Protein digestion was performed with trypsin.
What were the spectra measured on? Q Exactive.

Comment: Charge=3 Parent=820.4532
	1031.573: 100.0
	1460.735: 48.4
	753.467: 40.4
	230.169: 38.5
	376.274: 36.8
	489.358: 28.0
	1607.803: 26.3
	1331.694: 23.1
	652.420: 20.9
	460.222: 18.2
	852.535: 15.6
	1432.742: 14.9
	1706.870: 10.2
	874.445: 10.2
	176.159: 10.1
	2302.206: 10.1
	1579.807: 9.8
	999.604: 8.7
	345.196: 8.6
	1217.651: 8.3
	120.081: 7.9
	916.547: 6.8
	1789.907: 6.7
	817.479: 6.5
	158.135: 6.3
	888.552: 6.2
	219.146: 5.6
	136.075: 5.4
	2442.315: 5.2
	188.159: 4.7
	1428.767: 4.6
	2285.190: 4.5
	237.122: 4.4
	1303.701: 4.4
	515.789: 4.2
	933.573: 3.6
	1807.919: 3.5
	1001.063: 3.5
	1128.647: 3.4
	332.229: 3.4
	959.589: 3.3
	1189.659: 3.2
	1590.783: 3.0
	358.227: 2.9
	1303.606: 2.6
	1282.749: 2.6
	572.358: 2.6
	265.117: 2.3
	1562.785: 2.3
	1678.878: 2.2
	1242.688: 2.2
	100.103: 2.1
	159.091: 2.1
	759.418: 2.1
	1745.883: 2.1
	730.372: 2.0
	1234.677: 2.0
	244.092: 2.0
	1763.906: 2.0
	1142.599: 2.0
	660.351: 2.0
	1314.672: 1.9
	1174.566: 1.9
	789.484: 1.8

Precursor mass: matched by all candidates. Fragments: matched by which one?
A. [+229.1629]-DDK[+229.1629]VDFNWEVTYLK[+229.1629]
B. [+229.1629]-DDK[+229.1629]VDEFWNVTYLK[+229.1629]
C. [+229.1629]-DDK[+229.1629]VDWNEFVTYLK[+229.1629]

Answer: C ([+229.1629]-DDK[+229.1629]VDWNEFVTYLK[+229.1629]). b and y ions matched to peaks: 14 for A, 14 for B and 20 for C.

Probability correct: 0.99
Identified fragments: 376.274 is y1 +K[+229.1629]; 489.358 is y2 +L; 652.420 is y3 +Y; 753.467 is y4 +T; 852.535 is y5 +V; 999.604 is y6 +F; 1128.647 is y7 +E; 1242.688 is y8 +N; 1428.767 is y9 +W; 345.196 is b1 +[+229.1629]-D; 460.222 is b2 +D; 817.479 is b3 +K[+229.1629]; 916.547 is b4 +V; 1031.573 is b5 +D; 1217.651 is b6 +W; 1331.694 is b7 +N; 1460.735 is b8 +E; 1607.803 is b9 +F; 1706.870 is b10 +V; 1807.919 is b11 +T; 1314.672 is b7-NH3; 1590.783 is b9-NH3; 1789.907 is b11-H2O; 789.484 is a3; 888.552 is a4; 1189.659 is a6; 1303.701 is a7; 1432.742 is a8; 1579.807 is a9; 1678.878 is a10; 237.122 is TY-CO internal; 244.092 is NE internal; 265.117 is TY internal; 572.358 is DK[+229.1629]V internal; 120.081 is immonium F; 136.075 is immonium Y; 159.091 is immonium W; 230.169 is tag ion